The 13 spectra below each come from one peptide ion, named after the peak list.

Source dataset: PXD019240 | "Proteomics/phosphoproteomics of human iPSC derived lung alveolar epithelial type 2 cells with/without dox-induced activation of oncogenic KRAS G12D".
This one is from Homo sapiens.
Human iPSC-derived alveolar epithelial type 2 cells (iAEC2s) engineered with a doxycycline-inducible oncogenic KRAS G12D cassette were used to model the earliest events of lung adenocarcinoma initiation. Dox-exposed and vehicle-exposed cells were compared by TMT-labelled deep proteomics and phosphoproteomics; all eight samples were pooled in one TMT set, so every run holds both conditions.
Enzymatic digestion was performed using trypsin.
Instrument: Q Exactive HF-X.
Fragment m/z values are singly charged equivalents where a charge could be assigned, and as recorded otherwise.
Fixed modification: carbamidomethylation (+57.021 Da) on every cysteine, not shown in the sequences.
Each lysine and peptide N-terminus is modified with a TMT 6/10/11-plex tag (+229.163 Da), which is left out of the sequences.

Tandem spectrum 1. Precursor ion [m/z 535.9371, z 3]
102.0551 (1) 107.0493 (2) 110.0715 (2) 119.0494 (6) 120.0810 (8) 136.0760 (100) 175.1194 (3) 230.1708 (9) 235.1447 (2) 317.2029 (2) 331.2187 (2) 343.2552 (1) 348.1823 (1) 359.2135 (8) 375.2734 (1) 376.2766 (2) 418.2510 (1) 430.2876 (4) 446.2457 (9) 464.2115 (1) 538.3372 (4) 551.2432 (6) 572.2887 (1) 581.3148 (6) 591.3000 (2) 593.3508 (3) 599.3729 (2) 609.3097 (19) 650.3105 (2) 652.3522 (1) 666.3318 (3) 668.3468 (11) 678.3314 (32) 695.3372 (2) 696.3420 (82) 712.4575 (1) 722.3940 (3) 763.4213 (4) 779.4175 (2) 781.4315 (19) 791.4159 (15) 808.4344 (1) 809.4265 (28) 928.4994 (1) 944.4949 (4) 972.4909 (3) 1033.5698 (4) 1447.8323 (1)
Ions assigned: imm E 102.0551, imm F 120.0810, imm Y 136.0760, y1 175.1194, tag ion 230.1708, b1 317.2029, b2 430.2876, y4 464.2115, y5 551.2432, b3 593.3508, y6 650.3105, b4 722.3940, a5 781.4315, b5-H2O 791.4159, b5 809.4265
Candidate sequences: {"SLYESFVSSSDR": "very strong"}
Species: Homo sapiens

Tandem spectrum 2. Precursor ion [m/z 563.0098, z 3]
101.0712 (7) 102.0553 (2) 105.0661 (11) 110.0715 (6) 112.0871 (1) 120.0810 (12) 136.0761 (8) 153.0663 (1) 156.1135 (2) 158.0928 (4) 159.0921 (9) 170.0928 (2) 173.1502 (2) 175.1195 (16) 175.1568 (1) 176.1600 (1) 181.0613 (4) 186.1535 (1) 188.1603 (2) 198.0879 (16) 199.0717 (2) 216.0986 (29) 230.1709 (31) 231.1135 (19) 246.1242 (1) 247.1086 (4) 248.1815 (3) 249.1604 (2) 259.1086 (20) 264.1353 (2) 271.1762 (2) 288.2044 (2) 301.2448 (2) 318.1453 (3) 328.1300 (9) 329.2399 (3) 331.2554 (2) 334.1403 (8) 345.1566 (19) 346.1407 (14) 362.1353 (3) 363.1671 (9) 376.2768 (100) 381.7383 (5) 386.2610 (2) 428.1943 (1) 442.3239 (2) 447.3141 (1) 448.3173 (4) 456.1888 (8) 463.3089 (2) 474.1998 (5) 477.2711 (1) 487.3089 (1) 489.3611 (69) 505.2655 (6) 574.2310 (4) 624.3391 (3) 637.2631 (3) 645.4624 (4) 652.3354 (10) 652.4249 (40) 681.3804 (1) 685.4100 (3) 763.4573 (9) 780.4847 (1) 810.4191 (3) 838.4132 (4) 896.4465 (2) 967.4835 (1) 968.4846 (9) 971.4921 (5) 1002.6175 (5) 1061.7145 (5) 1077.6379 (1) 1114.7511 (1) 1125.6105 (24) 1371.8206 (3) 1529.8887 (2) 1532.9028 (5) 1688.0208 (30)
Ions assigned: imm Q 101.0712, imm E 102.0553, imm R-NH3 112.0871, y1-NH3 158.0928, y1 175.1195, tag ion 230.1709, y2-NH3 271.1762, y2 288.2044, a1 301.2448, b1 329.2399, b2 442.3239, y3 645.4624, b4 685.4100, b5-H2O 780.4847, y6 1002.6175
Candidate sequences: {"VLQDLEDKIR": "strong"}
Species: Homo sapiens

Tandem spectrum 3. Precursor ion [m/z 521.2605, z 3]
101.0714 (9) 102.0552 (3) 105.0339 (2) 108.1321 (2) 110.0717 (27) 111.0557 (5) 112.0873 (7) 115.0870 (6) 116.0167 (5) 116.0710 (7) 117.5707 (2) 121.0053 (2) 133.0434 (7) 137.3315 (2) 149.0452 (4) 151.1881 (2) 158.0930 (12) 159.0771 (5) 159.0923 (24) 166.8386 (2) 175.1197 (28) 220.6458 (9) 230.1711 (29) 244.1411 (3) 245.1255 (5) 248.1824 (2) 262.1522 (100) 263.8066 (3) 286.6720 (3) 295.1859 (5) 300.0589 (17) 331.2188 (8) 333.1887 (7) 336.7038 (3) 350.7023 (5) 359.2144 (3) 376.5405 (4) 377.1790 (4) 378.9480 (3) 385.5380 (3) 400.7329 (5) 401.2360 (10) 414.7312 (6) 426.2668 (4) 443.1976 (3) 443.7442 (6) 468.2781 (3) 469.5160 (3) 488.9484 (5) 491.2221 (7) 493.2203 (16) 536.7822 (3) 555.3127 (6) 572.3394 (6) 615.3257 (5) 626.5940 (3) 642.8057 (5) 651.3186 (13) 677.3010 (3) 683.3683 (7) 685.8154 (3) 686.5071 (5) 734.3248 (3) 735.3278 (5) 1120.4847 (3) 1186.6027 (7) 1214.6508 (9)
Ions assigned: imm Q 101.0714, imm E 102.0552, imm R-NH3 112.0873, y1-NH3 158.0930, imm W 159.0923, y1 175.1197, tag ion 230.1711, y2-H2O 244.1411, y2-NH3 245.1255, y2 262.1522, b3++ 286.6720, b4++ 350.7023, y3 377.1790, b5++ 414.7312, b2-NH3 426.2668, y4 491.2221, b3-NH3 555.3127, b3 572.3394, y5 677.3010, b4-NH3 683.3683, b10-NH3++ 685.8154, y6 734.3248
Candidate sequences: {"RGEQQGWNDSR": "very strong"}
Species: Homo sapiens

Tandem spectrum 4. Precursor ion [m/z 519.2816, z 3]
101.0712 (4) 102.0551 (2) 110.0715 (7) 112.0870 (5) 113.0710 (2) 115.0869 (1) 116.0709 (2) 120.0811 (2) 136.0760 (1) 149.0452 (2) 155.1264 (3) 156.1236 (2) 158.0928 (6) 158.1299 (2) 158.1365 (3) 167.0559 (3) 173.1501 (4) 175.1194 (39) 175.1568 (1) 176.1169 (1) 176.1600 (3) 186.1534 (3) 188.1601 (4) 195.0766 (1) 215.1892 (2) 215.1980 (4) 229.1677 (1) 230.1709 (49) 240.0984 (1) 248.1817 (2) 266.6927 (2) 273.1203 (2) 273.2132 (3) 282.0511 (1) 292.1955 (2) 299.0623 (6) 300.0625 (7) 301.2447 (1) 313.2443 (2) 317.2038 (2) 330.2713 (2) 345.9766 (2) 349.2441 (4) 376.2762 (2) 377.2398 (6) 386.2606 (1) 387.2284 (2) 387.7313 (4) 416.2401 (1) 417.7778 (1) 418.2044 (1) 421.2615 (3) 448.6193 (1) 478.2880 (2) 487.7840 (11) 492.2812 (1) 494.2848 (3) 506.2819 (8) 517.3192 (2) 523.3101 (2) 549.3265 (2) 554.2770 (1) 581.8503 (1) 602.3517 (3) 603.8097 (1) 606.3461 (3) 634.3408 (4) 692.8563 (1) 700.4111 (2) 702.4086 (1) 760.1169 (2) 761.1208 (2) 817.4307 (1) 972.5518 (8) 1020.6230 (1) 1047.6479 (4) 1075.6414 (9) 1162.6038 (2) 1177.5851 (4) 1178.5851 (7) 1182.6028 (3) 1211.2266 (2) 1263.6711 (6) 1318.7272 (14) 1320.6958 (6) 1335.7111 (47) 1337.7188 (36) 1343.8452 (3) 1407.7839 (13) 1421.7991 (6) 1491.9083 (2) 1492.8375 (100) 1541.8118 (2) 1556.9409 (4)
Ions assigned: imm Q 101.0712, imm E 102.0551, imm R-NH3 112.0870, imm F 120.0811, y1-NH3 158.0928, y1 175.1194, tag ion 230.1709, y2-NH3 273.1203, a1 349.2441, b1 377.2398, y3 418.2044, a2 478.2880, b2 506.2819, a3 606.3461, b3 634.3408
Candidate sequences: {"FEQM[Oxidation]KQDR": "strong"}

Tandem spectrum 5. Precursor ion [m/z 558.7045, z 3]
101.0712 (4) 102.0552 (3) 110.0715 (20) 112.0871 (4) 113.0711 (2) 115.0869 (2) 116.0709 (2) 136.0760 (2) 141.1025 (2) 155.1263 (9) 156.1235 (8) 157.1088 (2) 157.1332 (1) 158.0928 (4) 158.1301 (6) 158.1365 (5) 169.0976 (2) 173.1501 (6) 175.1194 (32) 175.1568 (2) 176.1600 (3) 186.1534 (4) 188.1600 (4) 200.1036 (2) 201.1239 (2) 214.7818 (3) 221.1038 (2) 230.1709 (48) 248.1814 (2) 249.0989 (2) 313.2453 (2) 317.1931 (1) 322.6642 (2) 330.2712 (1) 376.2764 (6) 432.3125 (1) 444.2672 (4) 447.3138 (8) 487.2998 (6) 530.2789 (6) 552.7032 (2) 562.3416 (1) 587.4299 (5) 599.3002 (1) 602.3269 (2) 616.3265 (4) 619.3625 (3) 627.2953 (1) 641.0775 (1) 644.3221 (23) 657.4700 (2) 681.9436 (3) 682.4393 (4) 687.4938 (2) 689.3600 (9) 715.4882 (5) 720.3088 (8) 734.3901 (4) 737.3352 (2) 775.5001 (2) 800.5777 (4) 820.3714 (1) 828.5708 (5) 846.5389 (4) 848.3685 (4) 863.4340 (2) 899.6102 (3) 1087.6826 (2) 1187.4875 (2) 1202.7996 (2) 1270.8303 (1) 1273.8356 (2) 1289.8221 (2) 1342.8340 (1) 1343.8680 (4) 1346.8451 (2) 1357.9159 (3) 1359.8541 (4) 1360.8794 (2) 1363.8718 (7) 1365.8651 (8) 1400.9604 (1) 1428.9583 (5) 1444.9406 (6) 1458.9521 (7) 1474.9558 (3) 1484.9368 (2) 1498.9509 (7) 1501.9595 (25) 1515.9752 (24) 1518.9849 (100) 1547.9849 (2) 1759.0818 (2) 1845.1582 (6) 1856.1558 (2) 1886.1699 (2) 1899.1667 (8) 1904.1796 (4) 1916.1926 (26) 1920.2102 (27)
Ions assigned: imm Q 101.0712, imm R-NH3 112.0871, y1-H2O 157.1088, y1-NH3 158.0928, y1 175.1194, tag ion 230.1709, y3 317.1931, parent-H2O+++ 552.7032, b1 587.4299, a2 687.4938, b2 715.4882, y5 775.5001, a3 800.5777, b3 828.5708, y6 846.5389, b4 899.6102, y8 1087.6826, b6 1357.9159, a7 1400.9604, b7 1428.9583
Candidate sequences: {"KQLATKAAR": "strong"}

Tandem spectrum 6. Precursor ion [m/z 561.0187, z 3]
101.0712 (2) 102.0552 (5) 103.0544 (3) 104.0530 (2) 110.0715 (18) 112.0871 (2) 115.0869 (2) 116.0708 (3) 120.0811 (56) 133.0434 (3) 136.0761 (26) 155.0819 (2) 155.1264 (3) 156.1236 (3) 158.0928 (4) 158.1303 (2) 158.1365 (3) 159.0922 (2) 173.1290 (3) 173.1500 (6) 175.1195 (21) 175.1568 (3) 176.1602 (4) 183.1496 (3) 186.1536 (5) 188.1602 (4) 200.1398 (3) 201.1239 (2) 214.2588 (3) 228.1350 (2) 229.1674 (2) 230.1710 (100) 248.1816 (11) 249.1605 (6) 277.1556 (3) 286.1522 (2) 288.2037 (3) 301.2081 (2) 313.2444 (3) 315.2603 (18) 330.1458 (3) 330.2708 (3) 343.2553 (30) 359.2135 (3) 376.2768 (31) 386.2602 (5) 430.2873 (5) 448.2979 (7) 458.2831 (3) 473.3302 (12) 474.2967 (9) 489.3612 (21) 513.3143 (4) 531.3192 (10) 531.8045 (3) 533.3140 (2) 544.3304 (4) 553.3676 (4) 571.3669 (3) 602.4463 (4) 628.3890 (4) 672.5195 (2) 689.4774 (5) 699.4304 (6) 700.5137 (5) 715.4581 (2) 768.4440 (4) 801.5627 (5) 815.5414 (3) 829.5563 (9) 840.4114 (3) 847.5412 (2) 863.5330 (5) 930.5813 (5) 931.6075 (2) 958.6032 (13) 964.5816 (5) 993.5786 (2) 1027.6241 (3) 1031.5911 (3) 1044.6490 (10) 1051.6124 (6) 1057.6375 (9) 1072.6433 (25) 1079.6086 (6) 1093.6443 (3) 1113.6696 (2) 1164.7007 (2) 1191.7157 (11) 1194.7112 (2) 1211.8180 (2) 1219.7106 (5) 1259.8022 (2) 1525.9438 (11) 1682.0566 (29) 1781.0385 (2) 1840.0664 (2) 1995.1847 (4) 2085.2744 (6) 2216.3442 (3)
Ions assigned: imm R-NH3 112.0871, imm F 120.0811, tag ion 230.1710, y1 376.2768, y2 489.3612, b3-NH3 553.3676, y3 602.4463, y4 689.4774, y7 964.5816, a8 1051.6124, b8 1079.6086, y8-H2O 1093.6443
Candidate sequences: {"RIAFSSTSLLK": "strong"}
Species: Homo sapiens

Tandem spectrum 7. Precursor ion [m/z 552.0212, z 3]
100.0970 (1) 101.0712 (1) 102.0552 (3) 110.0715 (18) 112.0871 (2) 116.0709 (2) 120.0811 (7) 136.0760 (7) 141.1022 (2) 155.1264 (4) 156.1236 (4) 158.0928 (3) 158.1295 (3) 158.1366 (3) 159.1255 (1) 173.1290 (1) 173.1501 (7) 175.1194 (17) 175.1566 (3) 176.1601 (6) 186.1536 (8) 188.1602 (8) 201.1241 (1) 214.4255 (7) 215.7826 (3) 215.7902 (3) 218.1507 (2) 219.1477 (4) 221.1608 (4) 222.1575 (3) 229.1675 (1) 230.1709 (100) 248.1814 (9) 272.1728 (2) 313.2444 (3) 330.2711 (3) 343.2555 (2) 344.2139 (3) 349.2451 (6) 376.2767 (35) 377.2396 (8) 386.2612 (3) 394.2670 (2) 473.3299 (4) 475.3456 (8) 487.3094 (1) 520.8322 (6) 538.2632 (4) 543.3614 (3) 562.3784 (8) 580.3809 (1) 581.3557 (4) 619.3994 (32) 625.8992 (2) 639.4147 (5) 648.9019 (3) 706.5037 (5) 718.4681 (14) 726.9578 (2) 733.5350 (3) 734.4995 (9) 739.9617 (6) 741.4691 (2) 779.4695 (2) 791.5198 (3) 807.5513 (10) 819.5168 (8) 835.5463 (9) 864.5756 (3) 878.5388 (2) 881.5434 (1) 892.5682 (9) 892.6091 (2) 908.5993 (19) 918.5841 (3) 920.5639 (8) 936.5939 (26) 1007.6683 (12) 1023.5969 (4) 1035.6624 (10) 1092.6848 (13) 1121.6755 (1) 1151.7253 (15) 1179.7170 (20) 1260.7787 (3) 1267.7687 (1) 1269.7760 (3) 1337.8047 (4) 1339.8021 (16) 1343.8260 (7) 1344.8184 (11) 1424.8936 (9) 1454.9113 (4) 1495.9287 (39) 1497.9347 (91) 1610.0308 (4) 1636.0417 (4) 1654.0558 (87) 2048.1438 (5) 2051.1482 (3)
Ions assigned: imm F 120.0811, tag ion 230.1709, a1 349.2451, y1 376.2767, b1 377.2396, y2 475.3456, y3 562.3784, b7-H2O++ 581.3557, y4 619.3994, y8++ 639.4147, a2 706.5037, y5 718.4681, b2 734.4995, a3 807.5513, y6 819.5168, b3 835.5463, a4 908.5993, b4-H2O 918.5841, y7 920.5639, b4 936.5939, a5 1007.6683, b5 1035.6624, b6 1092.6848, a7 1151.7253, b7 1179.7170, b8-H2O 1260.7787, parent 1654.0558
Candidate sequences: {"FKTTVGSVK": "very strong"}
Species: Homo sapiens

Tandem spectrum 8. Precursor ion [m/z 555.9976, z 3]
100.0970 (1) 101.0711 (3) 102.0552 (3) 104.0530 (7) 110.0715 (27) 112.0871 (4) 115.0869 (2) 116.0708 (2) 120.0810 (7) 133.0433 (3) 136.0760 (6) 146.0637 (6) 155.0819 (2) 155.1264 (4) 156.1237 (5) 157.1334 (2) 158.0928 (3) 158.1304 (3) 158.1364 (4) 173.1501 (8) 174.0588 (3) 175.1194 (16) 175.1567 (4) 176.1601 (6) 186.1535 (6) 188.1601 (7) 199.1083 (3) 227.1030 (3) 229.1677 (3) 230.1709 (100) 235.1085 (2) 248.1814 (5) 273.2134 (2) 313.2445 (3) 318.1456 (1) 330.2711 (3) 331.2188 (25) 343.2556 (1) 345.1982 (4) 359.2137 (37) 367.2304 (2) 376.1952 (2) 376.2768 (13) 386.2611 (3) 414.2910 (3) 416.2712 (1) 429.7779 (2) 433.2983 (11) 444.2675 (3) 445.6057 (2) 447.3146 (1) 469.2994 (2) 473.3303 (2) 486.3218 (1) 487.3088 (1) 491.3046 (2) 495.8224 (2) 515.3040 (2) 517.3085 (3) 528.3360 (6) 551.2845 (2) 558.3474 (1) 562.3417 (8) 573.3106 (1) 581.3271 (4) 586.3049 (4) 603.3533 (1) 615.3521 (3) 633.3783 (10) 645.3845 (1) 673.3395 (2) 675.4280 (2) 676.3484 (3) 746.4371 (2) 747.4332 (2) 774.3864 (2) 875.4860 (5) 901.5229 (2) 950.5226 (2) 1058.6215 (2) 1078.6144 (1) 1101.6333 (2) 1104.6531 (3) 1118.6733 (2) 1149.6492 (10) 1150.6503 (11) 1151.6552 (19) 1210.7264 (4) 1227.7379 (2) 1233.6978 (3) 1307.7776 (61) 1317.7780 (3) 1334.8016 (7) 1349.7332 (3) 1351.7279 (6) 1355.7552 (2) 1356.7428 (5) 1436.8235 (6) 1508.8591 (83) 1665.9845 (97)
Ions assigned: imm E 102.0552, imm Y 136.0760, tag ion 230.1709, int(PGY) 318.1456, a1 331.2188, b1 359.2137, y1 376.2768, y2-NH3 416.2712, y2 433.2983, y5-NH3++ 487.3088, y5++ 495.8224, b5++ 517.3085, int(KAE) 558.3474, y3 562.3417, y4 633.3783, y8-H2O++ 645.3845, b4 676.3484, int(PGYKA) 746.4371, int(PGYKAE) 875.4860, b6 1104.6531, y7 1210.7264, b7 1233.6978, y8 1307.7776, parent 1665.9845
Candidate sequences: {"EPGYKAEGK": "very strong"}
Species: Homo sapiens

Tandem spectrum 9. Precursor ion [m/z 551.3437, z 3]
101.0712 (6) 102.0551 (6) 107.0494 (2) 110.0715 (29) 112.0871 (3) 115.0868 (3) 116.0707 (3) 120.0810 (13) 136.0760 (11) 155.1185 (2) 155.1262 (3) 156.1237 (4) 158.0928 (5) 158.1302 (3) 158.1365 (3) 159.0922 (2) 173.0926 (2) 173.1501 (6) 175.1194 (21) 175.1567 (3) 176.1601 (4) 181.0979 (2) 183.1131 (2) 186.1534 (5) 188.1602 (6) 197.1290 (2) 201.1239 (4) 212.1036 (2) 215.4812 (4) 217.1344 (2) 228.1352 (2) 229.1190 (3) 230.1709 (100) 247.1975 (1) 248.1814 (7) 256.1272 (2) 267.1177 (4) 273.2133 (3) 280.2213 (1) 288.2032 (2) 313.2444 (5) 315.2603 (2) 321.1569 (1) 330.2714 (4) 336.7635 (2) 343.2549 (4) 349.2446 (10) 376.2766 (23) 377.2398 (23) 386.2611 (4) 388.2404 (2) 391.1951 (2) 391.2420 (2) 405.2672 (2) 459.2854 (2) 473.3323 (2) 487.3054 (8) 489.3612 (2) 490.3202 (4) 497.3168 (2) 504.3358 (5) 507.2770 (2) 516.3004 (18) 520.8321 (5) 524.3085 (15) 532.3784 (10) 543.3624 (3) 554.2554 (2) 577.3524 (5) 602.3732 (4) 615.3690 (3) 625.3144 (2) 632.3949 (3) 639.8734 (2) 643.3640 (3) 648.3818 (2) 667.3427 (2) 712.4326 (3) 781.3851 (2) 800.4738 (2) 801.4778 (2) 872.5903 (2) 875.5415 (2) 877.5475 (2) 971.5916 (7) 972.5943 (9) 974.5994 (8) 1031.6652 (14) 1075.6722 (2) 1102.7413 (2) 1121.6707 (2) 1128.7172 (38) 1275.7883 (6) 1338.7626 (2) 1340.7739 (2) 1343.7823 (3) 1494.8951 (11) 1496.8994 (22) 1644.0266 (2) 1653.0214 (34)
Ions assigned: imm F 120.0810, tag ion 230.1709, a1 349.2446, y1 376.2766, b1 377.2398, y2 490.3202, b2 524.3085, y3 577.3524, y5 1031.6652, b5 1075.6722, y6 1128.7172, y7 1275.7883
Candidate sequences: {"FFPPKSNK": "very strong"}
Species: Homo sapiens

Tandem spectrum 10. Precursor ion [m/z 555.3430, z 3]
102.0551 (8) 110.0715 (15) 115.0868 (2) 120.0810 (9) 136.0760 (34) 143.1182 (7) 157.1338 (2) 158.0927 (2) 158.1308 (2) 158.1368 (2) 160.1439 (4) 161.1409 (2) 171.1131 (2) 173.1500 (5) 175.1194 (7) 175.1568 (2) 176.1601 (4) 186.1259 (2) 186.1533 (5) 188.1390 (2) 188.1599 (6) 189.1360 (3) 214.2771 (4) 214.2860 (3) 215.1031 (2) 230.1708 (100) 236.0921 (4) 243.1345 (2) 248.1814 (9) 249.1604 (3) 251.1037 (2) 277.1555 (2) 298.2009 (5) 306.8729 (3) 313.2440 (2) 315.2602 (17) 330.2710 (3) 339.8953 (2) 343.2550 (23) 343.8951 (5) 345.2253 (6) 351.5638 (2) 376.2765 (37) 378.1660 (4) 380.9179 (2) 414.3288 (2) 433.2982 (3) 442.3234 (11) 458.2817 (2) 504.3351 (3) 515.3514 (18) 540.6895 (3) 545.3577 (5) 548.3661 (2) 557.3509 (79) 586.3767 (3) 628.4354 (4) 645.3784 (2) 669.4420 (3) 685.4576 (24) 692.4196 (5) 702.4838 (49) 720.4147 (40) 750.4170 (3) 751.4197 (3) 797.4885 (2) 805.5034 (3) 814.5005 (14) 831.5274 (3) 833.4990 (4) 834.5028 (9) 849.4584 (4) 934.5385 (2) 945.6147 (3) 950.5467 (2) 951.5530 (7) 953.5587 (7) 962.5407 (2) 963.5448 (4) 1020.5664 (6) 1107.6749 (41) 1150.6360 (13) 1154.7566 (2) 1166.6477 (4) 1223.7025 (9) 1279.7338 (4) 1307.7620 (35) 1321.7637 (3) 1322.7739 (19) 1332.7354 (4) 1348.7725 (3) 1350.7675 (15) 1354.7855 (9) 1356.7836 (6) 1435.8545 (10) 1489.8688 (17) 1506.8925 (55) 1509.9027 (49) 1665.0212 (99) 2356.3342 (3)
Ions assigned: imm E 102.0551, imm Y 136.0760, tag ion 230.1708, a1 315.2602, b1 343.2550, y1 376.2765, int(VDY) 378.1660, a2 414.3288, b2 442.3234, y2-NH3 515.3514, b3 557.3509, y3-NH3 628.4354, y4-NH3 685.4576, a4 692.4196, y4 702.4838, b4 720.4147, a5 805.5034, y5-NH3 814.5005, y5 831.5274, b5 833.4990, b6 962.5407, y7 1107.6749, y9 1321.7637
Candidate sequences: {"LVDYLEGIRK": "very strong"}
Species: Homo sapiens

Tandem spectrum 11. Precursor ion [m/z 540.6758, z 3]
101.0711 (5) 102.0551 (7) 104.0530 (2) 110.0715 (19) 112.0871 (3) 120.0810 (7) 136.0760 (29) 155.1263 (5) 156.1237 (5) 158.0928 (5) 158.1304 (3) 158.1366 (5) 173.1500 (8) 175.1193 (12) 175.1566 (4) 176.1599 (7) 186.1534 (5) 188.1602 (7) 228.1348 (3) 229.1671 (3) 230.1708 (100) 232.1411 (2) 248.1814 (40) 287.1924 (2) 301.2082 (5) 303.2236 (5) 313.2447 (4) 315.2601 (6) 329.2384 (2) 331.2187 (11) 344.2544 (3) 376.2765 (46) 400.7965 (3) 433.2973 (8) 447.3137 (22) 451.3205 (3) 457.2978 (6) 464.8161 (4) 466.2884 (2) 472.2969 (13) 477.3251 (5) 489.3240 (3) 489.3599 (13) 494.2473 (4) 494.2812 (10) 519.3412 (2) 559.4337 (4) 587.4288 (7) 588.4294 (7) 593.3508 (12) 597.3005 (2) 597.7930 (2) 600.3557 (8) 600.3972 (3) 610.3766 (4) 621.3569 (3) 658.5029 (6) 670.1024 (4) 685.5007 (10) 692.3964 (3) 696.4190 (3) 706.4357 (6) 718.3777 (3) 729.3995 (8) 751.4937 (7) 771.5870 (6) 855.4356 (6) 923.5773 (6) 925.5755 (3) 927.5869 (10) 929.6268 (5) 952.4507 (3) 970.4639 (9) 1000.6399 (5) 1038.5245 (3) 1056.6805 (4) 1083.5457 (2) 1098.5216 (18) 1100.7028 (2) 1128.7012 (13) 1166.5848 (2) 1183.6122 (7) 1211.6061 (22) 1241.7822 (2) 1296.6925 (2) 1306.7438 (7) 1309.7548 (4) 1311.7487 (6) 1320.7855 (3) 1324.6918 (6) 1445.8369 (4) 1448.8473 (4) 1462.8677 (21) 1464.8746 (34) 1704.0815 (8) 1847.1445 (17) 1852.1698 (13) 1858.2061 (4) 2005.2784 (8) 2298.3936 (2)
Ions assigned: imm E 102.0551, imm M 104.0530, tag ion 230.1708, y1 376.2765, y2 433.2973, b4++ 464.8161, a1 559.4337, b1 587.4288, y4 621.3569, a2 658.5029, y5 692.3964, a3 771.5870, b6 1056.6805
Candidate sequences: {"KVLEAGMGK": "strong"}
Species: Homo sapiens

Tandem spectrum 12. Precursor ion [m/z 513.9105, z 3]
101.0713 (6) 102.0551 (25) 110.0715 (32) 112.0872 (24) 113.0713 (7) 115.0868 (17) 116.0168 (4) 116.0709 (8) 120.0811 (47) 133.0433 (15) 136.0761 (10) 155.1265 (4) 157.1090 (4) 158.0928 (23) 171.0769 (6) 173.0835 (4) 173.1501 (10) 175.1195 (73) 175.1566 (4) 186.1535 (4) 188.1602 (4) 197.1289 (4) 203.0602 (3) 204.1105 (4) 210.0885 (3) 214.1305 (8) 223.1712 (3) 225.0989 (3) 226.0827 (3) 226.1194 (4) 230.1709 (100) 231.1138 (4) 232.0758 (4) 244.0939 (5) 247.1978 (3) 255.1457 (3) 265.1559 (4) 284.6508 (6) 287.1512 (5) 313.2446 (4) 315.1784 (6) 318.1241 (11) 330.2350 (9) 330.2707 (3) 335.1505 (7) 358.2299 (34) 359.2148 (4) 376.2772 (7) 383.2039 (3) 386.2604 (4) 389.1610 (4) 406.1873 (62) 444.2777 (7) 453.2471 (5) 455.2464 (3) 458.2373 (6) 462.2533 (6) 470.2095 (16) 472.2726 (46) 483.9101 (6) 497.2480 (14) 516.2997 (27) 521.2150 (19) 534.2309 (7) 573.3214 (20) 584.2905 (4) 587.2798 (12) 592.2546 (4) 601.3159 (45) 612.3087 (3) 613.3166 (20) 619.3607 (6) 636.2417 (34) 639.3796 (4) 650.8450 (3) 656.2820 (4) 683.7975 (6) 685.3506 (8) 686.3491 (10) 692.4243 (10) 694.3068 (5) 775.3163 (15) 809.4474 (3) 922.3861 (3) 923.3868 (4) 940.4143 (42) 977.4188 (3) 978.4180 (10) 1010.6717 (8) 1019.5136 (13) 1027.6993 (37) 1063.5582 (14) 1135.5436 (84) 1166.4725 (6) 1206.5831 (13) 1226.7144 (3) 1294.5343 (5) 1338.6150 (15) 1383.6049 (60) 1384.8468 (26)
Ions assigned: imm Q 101.0713, imm E 102.0551, imm R-NH3 112.0872, imm F 120.0811, imm C(cam) 133.0433, y1-H2O 157.1090, y1-NH3 158.0928, y1 175.1195, tag ion 230.1709, y2-NH3 318.1241, a1 330.2350, y2 335.1505, b1 358.2299, y3-NH3 389.1610, y3 406.1873, a2 444.2777, b2-NH3 455.2464, y7++ 470.2095, b2 472.2726, y4 521.2150, int(FRDD) 534.2309, a3 573.3214, b3-NH3 584.2905, b3 601.3159, y5 636.2417, y6-NH3 775.3163, y7-NH3 922.3861, b6 1019.5136
Candidate sequences: {"QNEFRDDACR": "very strong"}
Species: Homo sapiens

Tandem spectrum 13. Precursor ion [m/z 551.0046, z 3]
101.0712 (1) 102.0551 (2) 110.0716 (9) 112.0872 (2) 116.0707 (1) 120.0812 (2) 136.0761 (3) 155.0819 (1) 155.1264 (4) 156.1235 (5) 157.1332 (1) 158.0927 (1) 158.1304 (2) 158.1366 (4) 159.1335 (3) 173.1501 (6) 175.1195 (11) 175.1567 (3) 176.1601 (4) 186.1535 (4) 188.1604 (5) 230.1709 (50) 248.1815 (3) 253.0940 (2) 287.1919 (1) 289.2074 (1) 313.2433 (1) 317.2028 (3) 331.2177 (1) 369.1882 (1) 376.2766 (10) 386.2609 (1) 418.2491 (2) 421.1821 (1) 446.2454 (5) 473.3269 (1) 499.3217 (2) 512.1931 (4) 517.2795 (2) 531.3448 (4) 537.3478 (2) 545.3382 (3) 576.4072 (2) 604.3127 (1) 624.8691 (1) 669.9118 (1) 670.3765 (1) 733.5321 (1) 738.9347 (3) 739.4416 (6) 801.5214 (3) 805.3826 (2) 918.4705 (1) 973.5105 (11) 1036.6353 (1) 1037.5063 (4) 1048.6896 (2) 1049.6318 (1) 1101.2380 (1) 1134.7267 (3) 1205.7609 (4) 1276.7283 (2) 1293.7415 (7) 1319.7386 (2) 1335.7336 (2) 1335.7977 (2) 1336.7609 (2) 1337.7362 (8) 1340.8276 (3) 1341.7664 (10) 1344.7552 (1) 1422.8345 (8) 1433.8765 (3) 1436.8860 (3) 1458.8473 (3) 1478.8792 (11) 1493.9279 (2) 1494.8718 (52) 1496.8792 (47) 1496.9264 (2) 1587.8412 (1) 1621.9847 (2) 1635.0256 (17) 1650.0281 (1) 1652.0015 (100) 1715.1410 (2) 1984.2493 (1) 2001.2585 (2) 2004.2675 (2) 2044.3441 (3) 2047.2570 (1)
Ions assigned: imm E 102.0551, tag ion 230.1709, a1 289.2074, b1 317.2028, y1 376.2766, a2 418.2491, b2 446.2454, b3 517.2795, parent-NH3+++ 545.3382, b4 604.3127, y2 733.5321, b6 805.3826, b7 918.4705, y6 1134.7267, y7 1205.7609
Candidate sequences: {"SEASSNLKK": "strong"}
Species: Homo sapiens